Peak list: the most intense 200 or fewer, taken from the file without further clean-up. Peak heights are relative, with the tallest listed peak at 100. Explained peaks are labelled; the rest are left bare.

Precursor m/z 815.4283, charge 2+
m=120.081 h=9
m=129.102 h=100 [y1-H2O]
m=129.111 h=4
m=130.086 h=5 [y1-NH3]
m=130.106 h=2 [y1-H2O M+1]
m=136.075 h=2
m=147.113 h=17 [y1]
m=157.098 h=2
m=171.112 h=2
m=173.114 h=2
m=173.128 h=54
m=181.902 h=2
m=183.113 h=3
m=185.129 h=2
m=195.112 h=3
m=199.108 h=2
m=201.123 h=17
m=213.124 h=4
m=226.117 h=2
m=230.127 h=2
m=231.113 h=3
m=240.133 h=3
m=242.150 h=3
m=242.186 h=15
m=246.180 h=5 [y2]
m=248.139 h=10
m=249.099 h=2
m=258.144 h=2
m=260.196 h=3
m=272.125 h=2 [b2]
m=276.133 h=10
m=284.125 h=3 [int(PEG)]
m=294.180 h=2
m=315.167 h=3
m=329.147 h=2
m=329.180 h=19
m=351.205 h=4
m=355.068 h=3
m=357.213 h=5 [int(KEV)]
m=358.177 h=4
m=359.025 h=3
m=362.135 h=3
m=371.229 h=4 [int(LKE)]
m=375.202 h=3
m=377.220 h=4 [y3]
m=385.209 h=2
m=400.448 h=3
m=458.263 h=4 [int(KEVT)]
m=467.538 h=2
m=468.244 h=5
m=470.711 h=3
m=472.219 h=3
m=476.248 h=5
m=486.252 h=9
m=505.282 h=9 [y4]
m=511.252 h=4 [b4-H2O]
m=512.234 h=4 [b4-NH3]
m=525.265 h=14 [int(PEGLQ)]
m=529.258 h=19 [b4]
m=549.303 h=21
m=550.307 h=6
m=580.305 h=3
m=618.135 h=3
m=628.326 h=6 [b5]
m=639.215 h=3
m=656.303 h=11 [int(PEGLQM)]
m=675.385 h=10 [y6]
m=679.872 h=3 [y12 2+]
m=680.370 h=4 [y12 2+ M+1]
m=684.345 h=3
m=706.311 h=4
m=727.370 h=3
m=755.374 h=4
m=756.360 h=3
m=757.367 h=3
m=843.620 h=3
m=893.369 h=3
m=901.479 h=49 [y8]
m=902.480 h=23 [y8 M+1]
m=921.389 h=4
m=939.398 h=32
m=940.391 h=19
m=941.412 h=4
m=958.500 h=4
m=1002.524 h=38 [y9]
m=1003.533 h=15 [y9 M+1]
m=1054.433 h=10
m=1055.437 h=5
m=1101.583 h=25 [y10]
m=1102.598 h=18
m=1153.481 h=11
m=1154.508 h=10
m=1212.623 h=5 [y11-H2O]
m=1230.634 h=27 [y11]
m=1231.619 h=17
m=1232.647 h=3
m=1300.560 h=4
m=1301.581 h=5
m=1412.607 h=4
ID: [Carbamyl]-DLKEVTPEGLQMVK
Match confidence: 99%
Precursor error: -1.4 ppm
Share of listed intensity explained: 48%
Bond coverage: 10 of 13
Protein match: Bifunctional phosphoribosylaminoimidazole carboxylase/phosphoribosylaminoimidazole succinocarboxamide synthetase (PAICS, P22234)
Location: 233-246
Species: Homo sapiens

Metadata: The sample under study is from Homo sapiens. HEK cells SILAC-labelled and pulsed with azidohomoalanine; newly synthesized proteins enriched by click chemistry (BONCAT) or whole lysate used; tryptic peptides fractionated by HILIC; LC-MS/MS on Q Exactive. Sample details: material: cultured cells; fraction: HILIC fraction 12. Protease: trypsin. Fragmented by HCD.